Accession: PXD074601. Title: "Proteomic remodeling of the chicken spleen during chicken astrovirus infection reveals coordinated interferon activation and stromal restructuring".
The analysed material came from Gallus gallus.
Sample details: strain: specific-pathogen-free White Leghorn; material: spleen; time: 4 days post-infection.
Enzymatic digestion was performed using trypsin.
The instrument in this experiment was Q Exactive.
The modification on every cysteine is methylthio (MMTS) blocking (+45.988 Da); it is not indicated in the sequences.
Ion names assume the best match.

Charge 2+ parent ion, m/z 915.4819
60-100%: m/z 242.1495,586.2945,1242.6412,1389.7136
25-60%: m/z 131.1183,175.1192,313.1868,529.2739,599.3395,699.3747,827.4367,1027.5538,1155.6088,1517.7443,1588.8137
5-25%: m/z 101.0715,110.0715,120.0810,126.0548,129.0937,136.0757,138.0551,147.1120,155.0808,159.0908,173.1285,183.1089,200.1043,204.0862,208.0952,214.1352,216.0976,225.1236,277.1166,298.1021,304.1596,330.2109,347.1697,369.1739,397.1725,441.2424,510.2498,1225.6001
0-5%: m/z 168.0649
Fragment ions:
1242.6412	y(11)
586.2945	y(5)
242.1495	b(2)
1389.7136	y(12)
1588.8137	y(14)
1027.5538	y(9)
175.1192	y(1)
699.3747	y(6)
529.2739	y(4)
313.1868	b(3)
827.4367	y(7)
1155.6088	y(10)
200.1043	internal QA
120.0810	imm(F)
101.0715	imm(Q)
225.1236	b(2)-NH3
441.2424	b(4)
347.1697	internal AQF
155.0808	internal GP
304.1596	y(2)
216.0976	internal SQ
Call: LQAQFSQLSQLGPQER
Chance of being right: 99%
Modified residues: none; Monoisotopic mass: 1828.9432 Da; Error: +3.3 ppm; Intensity explained: 73%; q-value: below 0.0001